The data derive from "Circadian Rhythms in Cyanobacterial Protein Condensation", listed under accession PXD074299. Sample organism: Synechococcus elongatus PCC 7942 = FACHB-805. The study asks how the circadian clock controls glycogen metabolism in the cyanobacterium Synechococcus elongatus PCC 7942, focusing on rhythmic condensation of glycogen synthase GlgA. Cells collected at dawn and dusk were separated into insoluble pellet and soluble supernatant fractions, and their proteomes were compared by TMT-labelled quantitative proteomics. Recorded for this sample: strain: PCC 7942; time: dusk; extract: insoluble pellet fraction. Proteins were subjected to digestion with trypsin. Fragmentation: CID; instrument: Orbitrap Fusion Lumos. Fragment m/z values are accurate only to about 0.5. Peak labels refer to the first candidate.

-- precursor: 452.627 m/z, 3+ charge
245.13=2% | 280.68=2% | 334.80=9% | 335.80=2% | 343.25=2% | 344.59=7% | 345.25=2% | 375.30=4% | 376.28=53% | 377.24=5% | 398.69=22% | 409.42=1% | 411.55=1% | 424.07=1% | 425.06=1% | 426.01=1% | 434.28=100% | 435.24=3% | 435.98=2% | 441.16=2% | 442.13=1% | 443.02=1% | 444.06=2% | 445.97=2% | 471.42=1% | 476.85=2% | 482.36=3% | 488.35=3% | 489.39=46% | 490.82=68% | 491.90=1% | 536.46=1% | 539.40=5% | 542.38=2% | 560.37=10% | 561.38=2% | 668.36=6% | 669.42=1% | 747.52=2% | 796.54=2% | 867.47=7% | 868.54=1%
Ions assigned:
m/z 376.28: y1+
m/z 489.39: y2+
m/z 560.37: y3+
m/z 280.68: y3++
m/z 344.59: y4++
m/z 343.25: b1+
m/z 539.40: b3+
m/z 668.36: b4+
m/z 334.80: b4++
m/z 796.54: b5+
m/z 398.69: b5++
m/z 867.47: b6+
m/z 434.28: b6++
m/z 490.82: b7++
m/z 377.24: y1+ iso1
m/z 561.38: y3+ iso1
m/z 669.42: b4+ iso1
m/z 868.54: b6+ iso1
Candidate: [TMT6plex]-IPVEQAIK[TMT6plex]
Match confidence: 99%
Modifications: a TMT 6/10/11-plex tag on the N-terminus and a TMT 6/10/11-plex tag on K8 | Theoretical neutral mass: 1354.8590 Da | Share of listed intensity explained: 89% | Bonds covered: 6 of 7 | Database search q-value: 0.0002 | Neutral mass: 1354.859 Da | Order not fixed by the main ion series: P2-V3